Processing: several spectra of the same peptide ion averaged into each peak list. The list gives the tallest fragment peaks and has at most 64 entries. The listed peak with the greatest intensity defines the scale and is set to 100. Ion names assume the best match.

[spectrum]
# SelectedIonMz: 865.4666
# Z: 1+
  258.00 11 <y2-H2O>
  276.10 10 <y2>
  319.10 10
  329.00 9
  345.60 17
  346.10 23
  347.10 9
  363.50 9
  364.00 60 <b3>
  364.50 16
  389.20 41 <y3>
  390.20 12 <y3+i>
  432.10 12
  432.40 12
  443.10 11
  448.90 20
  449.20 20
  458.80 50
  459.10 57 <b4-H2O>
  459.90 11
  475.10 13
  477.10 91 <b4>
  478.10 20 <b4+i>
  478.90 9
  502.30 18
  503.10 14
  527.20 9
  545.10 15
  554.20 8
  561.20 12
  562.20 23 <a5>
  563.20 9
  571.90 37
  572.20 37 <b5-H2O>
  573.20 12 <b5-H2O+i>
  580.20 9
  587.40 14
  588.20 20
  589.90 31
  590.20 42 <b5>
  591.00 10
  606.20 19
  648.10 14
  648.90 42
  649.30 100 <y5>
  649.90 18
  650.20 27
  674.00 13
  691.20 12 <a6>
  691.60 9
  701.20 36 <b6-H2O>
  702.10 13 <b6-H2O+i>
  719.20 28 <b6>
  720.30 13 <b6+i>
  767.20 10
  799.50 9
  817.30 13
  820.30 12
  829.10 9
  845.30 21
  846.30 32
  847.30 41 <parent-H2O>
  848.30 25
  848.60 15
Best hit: SEFLIEK, 99%
Calculated mass: 864.4593 Da
Explained intensity: 47%
Backbone bonds with an ion: 5 of 6
Protein: Acetyl-coenzyme A carboxylase carboxyl transferase subunit beta (accD, P0A9Q5)
Position in protein: 248-254

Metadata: Material from Escherichia coli was analysed. The method of fragmentation was CID. Fragment masses are of low resolution, good to about 0.5 m/z.